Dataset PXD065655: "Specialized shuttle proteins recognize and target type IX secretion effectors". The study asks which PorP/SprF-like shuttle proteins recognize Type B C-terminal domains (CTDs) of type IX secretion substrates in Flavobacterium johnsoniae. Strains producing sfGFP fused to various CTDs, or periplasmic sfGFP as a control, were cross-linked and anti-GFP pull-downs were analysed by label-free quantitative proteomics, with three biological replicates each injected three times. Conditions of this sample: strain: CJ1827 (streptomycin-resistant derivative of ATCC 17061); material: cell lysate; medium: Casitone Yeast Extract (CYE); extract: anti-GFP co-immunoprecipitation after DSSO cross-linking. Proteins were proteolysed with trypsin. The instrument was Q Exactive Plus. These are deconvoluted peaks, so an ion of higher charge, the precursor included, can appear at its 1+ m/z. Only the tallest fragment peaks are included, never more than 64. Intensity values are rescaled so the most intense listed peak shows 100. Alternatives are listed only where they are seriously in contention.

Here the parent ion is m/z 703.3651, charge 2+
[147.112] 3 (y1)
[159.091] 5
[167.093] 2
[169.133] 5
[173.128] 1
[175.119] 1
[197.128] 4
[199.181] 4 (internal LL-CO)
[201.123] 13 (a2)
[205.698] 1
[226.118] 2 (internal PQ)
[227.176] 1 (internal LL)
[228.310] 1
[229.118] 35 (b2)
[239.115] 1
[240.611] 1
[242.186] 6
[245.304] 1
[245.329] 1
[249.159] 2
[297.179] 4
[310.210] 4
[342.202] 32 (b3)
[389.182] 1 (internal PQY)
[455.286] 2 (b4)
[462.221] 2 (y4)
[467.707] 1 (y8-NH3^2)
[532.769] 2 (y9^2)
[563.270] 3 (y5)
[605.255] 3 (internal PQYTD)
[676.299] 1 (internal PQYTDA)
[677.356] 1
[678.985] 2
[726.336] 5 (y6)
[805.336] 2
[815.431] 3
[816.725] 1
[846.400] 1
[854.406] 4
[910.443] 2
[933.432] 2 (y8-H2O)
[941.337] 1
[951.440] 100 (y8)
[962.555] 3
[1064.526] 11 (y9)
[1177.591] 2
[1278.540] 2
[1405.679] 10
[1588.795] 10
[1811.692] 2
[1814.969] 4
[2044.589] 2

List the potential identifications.
DLLLPQYTDAEK
Match confidence: 99%